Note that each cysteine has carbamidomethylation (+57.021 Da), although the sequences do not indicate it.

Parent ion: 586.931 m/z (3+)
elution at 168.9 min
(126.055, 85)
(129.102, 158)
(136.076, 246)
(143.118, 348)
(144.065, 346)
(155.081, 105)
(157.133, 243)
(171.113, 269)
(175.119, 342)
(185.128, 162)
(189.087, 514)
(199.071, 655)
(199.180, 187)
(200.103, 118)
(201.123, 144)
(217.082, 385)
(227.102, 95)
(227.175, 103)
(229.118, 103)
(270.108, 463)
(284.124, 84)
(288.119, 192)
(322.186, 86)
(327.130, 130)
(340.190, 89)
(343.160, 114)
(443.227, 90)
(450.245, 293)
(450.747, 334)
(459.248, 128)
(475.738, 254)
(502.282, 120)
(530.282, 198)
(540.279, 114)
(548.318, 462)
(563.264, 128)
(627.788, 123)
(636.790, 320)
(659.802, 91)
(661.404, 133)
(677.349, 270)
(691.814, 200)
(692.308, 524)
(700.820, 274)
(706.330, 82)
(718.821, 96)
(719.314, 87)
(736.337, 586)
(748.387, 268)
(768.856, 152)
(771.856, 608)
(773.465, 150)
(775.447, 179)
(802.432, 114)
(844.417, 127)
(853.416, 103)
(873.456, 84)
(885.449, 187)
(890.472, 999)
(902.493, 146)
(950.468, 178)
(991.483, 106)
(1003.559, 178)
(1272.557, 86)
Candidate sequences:
1. DTAAQET[Formyl]EHAFAHFR, high, 85%
PTMs: formylation on T7; Calculated monoisotopic mass: 1757.7758 Da; Matched intensity: 46%; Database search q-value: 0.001; Measured neutral mass: 1757.771 Da; Order not shown by the fragments: D1-T2, E6-E8
Identified fragments: y1 (175.119), a2 (189.087), b2-H2O (199.071), int(AQ) (200.103), b2 (217.082), b3-H2O (270.108), b3 (288.119), y2 (322.186), y7^2+ (443.227), y3 (459.248), y4 (530.282), y9-H2O^2+ (563.264), y10-H2O^2+ (627.788), y10^2+ (636.790), y5 (677.349), y11-H2O^2+ (691.814), y11-NH3^2+ (692.308), y11^2+ (700.820), y12^2+ (736.337), y6 (748.387), y13^2+ (771.856), y7 (885.449)

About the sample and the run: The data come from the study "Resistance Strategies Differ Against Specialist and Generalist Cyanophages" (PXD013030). Sample conditions: organism: Synechococcus; treatment: uninfected. The proteins had been digested by trypsin. The spectra come from Q Exactive, and fragmentation was by HCD.